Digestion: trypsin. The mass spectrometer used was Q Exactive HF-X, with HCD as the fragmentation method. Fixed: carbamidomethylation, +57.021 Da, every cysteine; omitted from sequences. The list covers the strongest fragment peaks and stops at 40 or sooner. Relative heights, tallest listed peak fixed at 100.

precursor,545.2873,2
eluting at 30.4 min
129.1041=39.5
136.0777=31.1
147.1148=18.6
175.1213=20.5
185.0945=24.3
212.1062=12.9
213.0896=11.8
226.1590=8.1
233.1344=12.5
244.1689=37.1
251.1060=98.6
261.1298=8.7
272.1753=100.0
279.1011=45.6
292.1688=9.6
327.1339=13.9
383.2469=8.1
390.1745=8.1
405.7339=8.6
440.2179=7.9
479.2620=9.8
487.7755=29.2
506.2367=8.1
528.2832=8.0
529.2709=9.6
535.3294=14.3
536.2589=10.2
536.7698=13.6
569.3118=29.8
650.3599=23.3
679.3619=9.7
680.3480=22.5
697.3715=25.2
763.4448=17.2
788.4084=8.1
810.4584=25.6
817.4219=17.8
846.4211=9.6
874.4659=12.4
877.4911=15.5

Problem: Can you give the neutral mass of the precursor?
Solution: By the relation M = (m/z − 1.00728) × 2, M is 1088.560 Da.

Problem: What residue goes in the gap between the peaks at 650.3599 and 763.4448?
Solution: The spacing of 113.0849 matches leucine or isoleucine (L/I), whose residue mass is 113.0841.

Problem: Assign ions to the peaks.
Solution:
147.1148 y1
244.1689 y2
535.3294 y4
650.3599 y5
763.4448 y6
877.4911 y7
487.7755 y8^2+
213.0896 b2
327.1339 b3
440.2179 b4
129.1041 y1-H2O
226.1590 y2-H2O
479.2620 y8-NH3^2+
185.0945 a2
136.0777 immonium Y

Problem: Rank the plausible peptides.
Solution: DPNLDYKPK (strong)
Probable second peptide in the scan: DYLQGEHVK, charge 2, m/z 544.78; its peaks: b2 279.1011, y3 383.2469, y5 569.3118, y6 697.3715, y7 810.4584